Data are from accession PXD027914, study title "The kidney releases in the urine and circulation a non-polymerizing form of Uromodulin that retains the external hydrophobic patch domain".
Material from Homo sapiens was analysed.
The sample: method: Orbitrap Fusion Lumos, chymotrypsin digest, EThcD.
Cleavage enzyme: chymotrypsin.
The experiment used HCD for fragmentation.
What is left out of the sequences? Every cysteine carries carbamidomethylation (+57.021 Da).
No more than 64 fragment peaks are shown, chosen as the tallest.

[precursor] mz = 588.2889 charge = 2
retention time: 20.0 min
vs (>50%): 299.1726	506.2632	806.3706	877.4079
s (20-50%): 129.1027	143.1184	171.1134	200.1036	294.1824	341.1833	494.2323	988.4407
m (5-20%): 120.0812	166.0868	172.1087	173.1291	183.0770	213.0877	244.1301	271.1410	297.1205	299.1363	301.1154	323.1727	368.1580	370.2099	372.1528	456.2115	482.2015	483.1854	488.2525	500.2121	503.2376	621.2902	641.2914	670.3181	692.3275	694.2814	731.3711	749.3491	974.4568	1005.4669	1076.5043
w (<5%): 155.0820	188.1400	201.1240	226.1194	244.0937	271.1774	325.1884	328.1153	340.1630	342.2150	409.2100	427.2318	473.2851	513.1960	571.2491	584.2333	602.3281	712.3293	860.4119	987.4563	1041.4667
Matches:
1. VAQAGGADPDKF | 99%
Mods: none; Formula: C51H78N14O18; Precursor error: +1.2 ppm; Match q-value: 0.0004; Organism: Homo sapiens; Residues the ladder does not order: none
Annotated peaks: 120.0812 -> imm F; 143.1184 -> a2; 166.0868 -> y1; 171.1134 -> b2; 172.1087 -> int AQ-CO; 200.1036 -> int AQ; 213.0877 -> int DP; 244.0937 -> int GAD; 244.1301 -> int DK; 271.1410 -> int AQA; 271.1774 -> a3; 294.1824 -> y2; 299.1726 -> b3; 301.1154 -> int GGAD; 328.1153 -> int DPD; 341.1833 -> int PDK; 342.2150 -> a4; 370.2099 -> b4; 409.2100 -> y3; 427.2318 -> b5; 456.2115 -> int DPDK; 488.2525 -> y4-H2O; 494.2323 -> y10-H2O^2; 503.2376 -> y10^2; 506.2632 -> y4; 621.2902 -> y5; 670.3181 -> b8; 692.3275 -> y6; 749.3491 -> y7; 806.3706 -> y8; 877.4079 -> y9; 987.4563 -> y10-H2O; 988.4407 -> y10-NH3; 1005.4669 -> y10; 1076.5043 -> y11